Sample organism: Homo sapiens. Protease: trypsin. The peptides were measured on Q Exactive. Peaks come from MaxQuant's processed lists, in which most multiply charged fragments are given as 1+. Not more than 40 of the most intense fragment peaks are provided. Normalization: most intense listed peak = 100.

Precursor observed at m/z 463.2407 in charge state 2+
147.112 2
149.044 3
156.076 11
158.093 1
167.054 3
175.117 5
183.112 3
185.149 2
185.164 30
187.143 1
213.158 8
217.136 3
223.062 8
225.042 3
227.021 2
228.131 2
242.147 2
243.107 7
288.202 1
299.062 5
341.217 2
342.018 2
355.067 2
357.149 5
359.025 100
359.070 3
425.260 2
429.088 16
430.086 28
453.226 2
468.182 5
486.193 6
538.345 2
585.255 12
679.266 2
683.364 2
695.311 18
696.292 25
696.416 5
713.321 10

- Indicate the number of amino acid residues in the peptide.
  8 amino acid residues.

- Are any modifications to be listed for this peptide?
  No, there is none to report.

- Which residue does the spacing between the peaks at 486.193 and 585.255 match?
  The residue mass of valine (V) is 99.068, which matches the gap of 99.062.

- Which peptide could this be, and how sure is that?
  VIQVENSH
Posterior probability: 99%

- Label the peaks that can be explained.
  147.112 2 none
149.044 3 none
156.076 11 y1
158.093 1 none
167.054 3 none
175.117 5 none
183.112 3 none
185.149 2 none
185.164 30 a2
187.143 1 none
213.158 8 b2
217.136 3 none
223.062 8 none
225.042 3 none
227.021 2 none
228.131 2 int(QV)
242.147 2 int(IQ)
243.107 7 y2
288.202 1 none
299.062 5 none
341.217 2 b3
342.018 2 none
355.067 2 none
357.149 5 y3
359.025 100 none
359.070 3 none
425.260 2 none
429.088 16 none
430.086 28 none
453.226 2 none
468.182 5 y4-H2O
486.193 6 y4
538.345 2 none
585.255 12 y5
679.266 2 none
683.364 2 b6
695.311 18 y6-H2O
696.292 25 y6-NH3
696.416 5 none
713.321 10 y6

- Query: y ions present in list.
  y1, y2, y3, y4, y5 and y6.

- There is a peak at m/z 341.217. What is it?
  m/z 341.217 is identified as b3, representing the first 3 residues (VIQ), charge 1+.

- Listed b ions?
  b2, b3 and b6.

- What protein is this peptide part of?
  Acetyl-CoA carboxylase 2 (ACACB, O00763), residues 1949 to 1956.